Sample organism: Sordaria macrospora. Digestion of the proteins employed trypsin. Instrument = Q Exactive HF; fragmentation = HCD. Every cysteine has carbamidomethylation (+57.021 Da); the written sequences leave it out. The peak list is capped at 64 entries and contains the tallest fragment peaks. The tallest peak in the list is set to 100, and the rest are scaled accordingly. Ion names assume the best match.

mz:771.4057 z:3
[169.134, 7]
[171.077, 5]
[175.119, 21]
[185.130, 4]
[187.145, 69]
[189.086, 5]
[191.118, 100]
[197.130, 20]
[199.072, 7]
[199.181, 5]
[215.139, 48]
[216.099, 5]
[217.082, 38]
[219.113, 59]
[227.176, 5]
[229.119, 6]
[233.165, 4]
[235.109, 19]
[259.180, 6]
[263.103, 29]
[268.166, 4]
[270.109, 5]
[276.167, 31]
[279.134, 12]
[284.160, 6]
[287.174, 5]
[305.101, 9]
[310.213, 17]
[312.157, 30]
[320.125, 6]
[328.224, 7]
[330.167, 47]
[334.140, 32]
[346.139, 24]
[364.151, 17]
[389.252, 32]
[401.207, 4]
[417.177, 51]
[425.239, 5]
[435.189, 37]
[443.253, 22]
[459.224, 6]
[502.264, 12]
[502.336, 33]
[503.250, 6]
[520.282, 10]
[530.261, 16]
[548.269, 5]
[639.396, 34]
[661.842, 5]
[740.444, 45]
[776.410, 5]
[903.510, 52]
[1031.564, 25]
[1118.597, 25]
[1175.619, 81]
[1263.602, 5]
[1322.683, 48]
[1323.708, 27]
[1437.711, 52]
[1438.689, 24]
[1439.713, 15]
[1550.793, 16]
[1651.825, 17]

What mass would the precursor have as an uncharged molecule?
Evaluating 3 × (m/z − 1.00728) gives 2311.195 Da.

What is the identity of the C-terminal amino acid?
It is arginine (R).

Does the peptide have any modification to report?
The answer is no.

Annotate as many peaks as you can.
y1 +R = 175.119 | y2 +T = 276.167 | y3 +I = 389.252 | y4 +L = 502.336 | y5 +H = 639.396 | y6 +T = 740.444 | y7 +Y = 903.510 | y8 +Q = 1031.564 | y9 +S = 1118.597 | y10 +G = 1175.619 | y11 +F = 1322.683 | y11 2+ = 661.842 | y12 +D = 1437.711 | y13 +L = 1550.793 | b2 +AF = 219.113 | b3 +D = 334.140 | b4 +T = 435.189 | b5 +I = 548.269 | y7-H2O 2+ = 443.253 | b4-H2O = 417.177 | b5-H2O = 530.261 | a2 = 191.118 | int(TI-CO) = 187.145 | int(DT-CO) = 189.086 | int(TI-H2O) = 197.130 | int(DT-H2O) = 199.072 | int(IL-CO) = 199.181 | int(TI) = 215.139 | int(SQ) = 216.099 | int(DT) = 217.082 | int(IL) = 227.176 | int(LD) = 229.119 | int(FD-CO) = 235.109 | int(FD) = 263.103 | int(TIL-H2O) = 310.213 | int(DTI-H2O) = 312.157 | int(DFG) = 320.125 | int(TIL) = 328.224 | int(DTI) = 330.167 | int(FDT-H2O) = 346.139 | int(FDT) = 364.151

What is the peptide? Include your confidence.
AFDTILTLDFGSQYTHLITR (99%)

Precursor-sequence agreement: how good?
Error +4.5 ppm vs. calculated m/z 771.4022.

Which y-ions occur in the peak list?
y1, y2, y3, y4, y5, y6, y7, y8, y9, y10, y11, y12 and y13.